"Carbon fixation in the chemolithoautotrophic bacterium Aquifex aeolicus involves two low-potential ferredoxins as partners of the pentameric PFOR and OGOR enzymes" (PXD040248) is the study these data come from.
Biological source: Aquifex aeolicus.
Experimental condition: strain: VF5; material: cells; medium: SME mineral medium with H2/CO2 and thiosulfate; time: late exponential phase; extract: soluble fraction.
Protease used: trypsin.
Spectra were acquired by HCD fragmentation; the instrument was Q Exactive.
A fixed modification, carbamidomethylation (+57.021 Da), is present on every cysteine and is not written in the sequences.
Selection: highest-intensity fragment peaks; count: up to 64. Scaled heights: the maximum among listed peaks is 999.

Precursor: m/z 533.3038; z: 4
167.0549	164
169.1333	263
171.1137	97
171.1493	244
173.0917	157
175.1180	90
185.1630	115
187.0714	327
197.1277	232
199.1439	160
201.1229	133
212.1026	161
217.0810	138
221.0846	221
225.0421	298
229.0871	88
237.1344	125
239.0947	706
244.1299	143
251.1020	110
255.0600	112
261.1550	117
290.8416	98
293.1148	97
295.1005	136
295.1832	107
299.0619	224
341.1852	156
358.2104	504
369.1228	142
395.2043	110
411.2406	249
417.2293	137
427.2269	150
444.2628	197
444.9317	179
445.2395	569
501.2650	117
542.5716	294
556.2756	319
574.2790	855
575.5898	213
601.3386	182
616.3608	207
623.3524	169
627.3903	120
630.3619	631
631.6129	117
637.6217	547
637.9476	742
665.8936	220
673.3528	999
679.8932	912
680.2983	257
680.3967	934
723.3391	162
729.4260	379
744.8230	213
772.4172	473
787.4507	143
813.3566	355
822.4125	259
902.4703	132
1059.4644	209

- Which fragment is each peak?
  {"173.0917": "a2", "244.1299": "y2-NH3", "261.1550": "y2", "341.1852": "y3-NH3", "358.2104": "y3", "395.2043": "KEH internal", "427.2269": "y4-H2O", "445.2395": "y4", "556.2756": "y5-H2O", "574.2790": "y5", "630.3619": "b11 2+", "673.3528": "y6", "679.8932": "b12 2+", "680.3967": "b12 2+ M+1", "723.3391": "b6", "729.4260": "b13 2+", "772.4172": "y7", "822.4125": "b7"}

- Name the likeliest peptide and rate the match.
  AEQKEHVKPVLVVVESPNK (almost certain, 99%)

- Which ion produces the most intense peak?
  The ion y6 accounts for m/z 673.3528: the last 6 residues (VESPNK), charge 1+.

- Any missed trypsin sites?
  Yes, 1; the enzyme did not cut after K4.

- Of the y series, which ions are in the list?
  y2, y3, y4, y5, y6 and y7.